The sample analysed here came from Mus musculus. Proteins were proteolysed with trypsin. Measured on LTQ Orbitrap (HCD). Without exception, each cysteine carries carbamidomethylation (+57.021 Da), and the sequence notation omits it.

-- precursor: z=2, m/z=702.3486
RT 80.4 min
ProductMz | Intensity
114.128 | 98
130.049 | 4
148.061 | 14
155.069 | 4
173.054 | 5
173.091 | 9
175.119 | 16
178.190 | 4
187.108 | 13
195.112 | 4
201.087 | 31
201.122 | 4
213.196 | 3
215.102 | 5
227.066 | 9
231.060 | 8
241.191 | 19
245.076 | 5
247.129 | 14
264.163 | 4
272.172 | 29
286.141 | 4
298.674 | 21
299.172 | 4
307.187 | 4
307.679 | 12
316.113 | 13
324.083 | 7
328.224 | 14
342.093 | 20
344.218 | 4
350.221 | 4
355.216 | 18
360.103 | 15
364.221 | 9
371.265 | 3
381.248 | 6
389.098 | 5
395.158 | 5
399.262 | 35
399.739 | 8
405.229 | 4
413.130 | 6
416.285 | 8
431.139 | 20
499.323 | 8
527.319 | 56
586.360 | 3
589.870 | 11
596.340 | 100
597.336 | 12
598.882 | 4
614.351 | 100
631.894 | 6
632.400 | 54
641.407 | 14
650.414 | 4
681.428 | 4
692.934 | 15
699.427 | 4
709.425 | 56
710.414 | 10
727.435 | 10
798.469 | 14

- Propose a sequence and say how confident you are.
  {"[Dimethyl]-IVSAQSLAEDDVE": 0.90}

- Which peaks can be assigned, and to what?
  148.061 -> y1+, 247.129 -> y2+, 241.191 -> b2+, 328.224 -> b3+, 399.262 -> b4+, 527.319 -> b5+, 614.351 -> b6+, 727.435 -> b7+, 798.469 -> b8+, 130.049 -> y1-H2O+, 381.248 -> b4-H2O+, 596.340 -> b6-H2O+, 709.425 -> b7-H2O+, 710.414 -> b7-NH3+, 114.128 -> a1+, 213.196 -> a2+, 371.265 -> a4+, 499.323 -> a5+, 586.360 -> a6+, 173.091 -> internal AE-CO, 187.108 -> internal VS, 201.087 -> internal AE, 201.122 -> internal SL, 215.102 -> internal DV, 227.066 -> internal ED-H2O, 231.060 -> internal DD, 245.076 -> internal ED, 316.113 -> internal AED, 342.093 -> internal EDD-H2O, 360.103 -> internal EDD, 431.139 -> internal AEDD

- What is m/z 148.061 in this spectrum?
  m/z 148.061: y1+, the last residue (E), charge 1+.

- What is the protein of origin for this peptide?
  Mitochondrial import receptor subunit TOM20 homolog (Tomm20, Q9DCC8), residues 133 to 145.

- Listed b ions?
  b2, b3, b4, b5, b6, b7 and b8.